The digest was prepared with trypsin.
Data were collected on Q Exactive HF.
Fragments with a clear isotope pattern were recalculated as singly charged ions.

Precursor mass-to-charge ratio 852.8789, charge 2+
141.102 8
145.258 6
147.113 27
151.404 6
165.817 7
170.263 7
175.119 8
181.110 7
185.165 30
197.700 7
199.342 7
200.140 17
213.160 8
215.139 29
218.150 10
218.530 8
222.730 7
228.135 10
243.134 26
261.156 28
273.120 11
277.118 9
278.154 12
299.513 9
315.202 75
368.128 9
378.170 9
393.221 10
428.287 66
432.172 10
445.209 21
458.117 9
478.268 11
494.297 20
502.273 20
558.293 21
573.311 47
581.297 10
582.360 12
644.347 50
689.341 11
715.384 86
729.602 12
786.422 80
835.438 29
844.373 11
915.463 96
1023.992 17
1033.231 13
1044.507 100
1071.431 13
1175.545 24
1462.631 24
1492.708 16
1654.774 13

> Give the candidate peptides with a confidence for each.
  LEDGDMEEAAAAAAAGGR [0.99]

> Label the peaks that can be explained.
y1 175.119
y6 502.273
y7 573.311
y8 644.347
y9 715.384
y10 786.422
y11 915.463
y12 1044.507
y13 1175.545
y16 1462.631
b2 243.134
a2 215.139
p-17^2 844.373

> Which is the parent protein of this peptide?
FH1/FH2 domain-containing protein 1 (Fhod1, Q6P9Q4), residues 336 to 353.

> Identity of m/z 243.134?
Assignment for m/z 243.134: b2, i.e. the first 2 residues (LE), charge 1+.